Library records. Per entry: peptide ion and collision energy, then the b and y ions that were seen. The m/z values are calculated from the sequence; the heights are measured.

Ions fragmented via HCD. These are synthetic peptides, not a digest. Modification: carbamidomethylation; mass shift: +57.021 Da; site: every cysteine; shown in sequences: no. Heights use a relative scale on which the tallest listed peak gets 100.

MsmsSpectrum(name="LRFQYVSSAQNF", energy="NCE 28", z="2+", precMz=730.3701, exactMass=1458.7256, msms=[
    (166.086, 26.8, "y1"),
    (270.192, 11.2, "b2"),
    (280.129, 56.8, "y2"),
    (404.229, 10.1, "b6²⁺"),
    (408.188, 10.9, "y3"),
    (417.261, 2.2, "b3"),
    (447.745, 4.6, "b7²⁺"),
    (479.225, 3.0, "y4"),
    (491.261, 4.8, "b8²⁺"),
    (526.780, 4.9, "b9²⁺"),
    (545.319, 27.3, "b4"),
    (566.257, 2.4, "y5"),
    (590.809, 6.7, "b10²⁺"),
    (647.831, 6.9, "b11²⁺"),
    (653.289, 5.5, "y6"),
    (708.383, 42.4, "b5"),
    (752.357, 2.0, "y7"),
    (807.451, 100.0, "b6"),
    (894.483, 40.9, "b7"),
    (915.421, 1.5, "y8"),
    (981.515, 39.9, "b8"),
    (1052.552, 71.3, "b9"),
    (1180.611, 90.3, "b10"),
    (1294.654, 7.0, "b11")
])

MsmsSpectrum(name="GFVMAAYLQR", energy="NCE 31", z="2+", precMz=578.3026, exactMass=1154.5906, msms=[
    (175.119, 10.9, "y1"),
    (205.097, 56.7, "b2"),
    (303.178, 8.8, "y2"),
    (304.166, 43.4, "b3"),
    (361.203, 0.4, "y6²⁺"),
    (416.262, 12.5, "y3"),
    (426.723, 2.4, "y7²⁺"),
    (435.206, 2.6, "b4"),
    (476.258, 0.5, "y8²⁺"),
    (506.243, 3.3, "b5"),
    (577.280, 2.0, "b6"),
    (579.325, 30.7, "y4"),
    (650.362, 59.4, "y5"),
    (721.399, 99.4, "y6"),
    (740.344, 0.5, "b7"),
    (852.440, 100.0, "y7"),
    (853.428, 24.7, "b8"),
    (951.508, 21.7, "y8"),
    (981.486, 0.3, "b9")
])

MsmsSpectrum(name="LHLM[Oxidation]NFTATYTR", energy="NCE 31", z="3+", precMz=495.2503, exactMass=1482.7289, msms=[
    (175.119, 13.4, "y1"),
    (251.150, 37.4, "b2"),
    (256.138, 0.9, "b4²⁺"),
    (270.642, 3.6, "y4²⁺"),
    (276.167, 12.2, "y2"),
    (313.160, 5.3, "b5²⁺"),
    (364.234, 17.5, "b3"),
    (386.694, 1.4, "b6²⁺"),
    (430.219, 3.6, "y7²⁺"),
    (437.218, 7.5, "b7²⁺"),
    (439.230, 28.0, "y3"),
    (511.270, 17.1, "b4"),
    (523.260, 1.7, "b9²⁺"),
    (540.278, 65.5, "y4"),
    (611.315, 100.0, "y5"),
    (625.313, 48.2, "b5"),
    (712.362, 58.7, "y6"),
    (772.381, 11.2, "b6"),
    (873.429, 1.4, "b7"),
    (944.466, 1.6, "b8")
])

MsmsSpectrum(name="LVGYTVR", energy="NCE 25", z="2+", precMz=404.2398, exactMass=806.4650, msms=[
    (175.119, 1.8, "y1"),
    (213.160, 12.0, "b2"),
    (269.653, 0.1, "y4²⁺"),
    (270.181, 1.3, "b3"),
    (274.187, 0.5, "y2"),
    (347.698, 1.1, "y6²⁺"),
    (375.235, 2.9, "y3"),
    (538.298, 3.1, "y4"),
    (595.320, 100.0, "y5"),
    (694.388, 13.9, "y6")
])

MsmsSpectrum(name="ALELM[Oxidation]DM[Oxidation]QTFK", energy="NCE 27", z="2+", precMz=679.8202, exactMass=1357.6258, msms=[
    (147.113, 20.4, "y1"),
    (185.128, 100.0, "b2"),
    (294.181, 24.4, "y2"),
    (314.171, 60.2, "b3"),
    (393.179, 0.4, "y6²⁺"),
    (395.229, 18.4, "y3"),
    (427.255, 10.0, "b4"),
    (466.696, 15.6, "y7²⁺"),
    (523.238, 28.6, "y8²⁺"),
    (574.291, 3.7, "b5"),
    (587.760, 9.8, "y9²⁺"),
    (644.302, 9.9, "y10²⁺"),
    (670.323, 13.5, "y5"),
    (689.317, 2.2, "b6"),
    (785.350, 33.6, "y6"),
    (836.353, 1.3, "b7"),
    (932.385, 41.4, "y7"),
    (964.411, 2.1, "b8"),
    (1045.469, 36.8, "y8"),
    (1065.459, 1.3, "b9"),
    (1174.512, 26.4, "y9"),
    (1212.527, 0.9, "b10"),
    (1287.596, 0.3, "y10")
])

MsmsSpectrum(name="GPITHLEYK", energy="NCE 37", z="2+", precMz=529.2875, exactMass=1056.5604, msms=[
    (147.113, 27.2, "y1"),
    (155.081, 100.0, "b2"),
    (268.166, 7.6, "b3"),
    (310.176, 44.6, "y2"),
    (310.182, 44.6, "b6²⁺"),
    (345.184, 4.0, "y5²⁺"),
    (369.213, 3.7, "b4"),
    (374.703, 0.6, "b7²⁺"),
    (395.708, 4.5, "y6²⁺"),
    (439.219, 14.4, "y3"),
    (452.250, 1.0, "y7²⁺"),
    (500.777, 4.9, "y8²⁺"),
    (506.272, 5.5, "b5"),
    (552.303, 24.9, "y4"),
    (619.356, 6.4, "b6"),
    (689.362, 21.4, "y5"),
    (748.399, 7.7, "b7"),
    (790.409, 37.5, "y6"),
    (903.493, 13.3, "y7"),
    (911.462, 1.4, "b8")
])

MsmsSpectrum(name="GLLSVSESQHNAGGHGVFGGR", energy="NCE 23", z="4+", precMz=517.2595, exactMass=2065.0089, msms=[
    (171.113, 15.6, "b2"),
    (284.197, 9.2, "b3"),
    (365.193, 1.1, "y7²⁺"),
    (371.229, 2.0, "b4"),
    (436.230, 1.6, "y4"),
    (460.889, 3.6, "y14³⁺"),
    (503.903, 6.9, "y15³⁺"),
    (514.755, 1.6, "y11²⁺"),
    (532.914, 56.1, "y16³⁺"),
    (565.936, 40.6, "y17³⁺"),
    (583.284, 4.8, "y12²⁺"),
    (592.320, 5.3, "y6"),
    (594.947, 100.0, "y18³⁺"),
    (632.642, 77.9, "y19³⁺"),
    (690.829, 5.0, "y14²⁺"),
    (798.867, 12.2, "y16²⁺")
])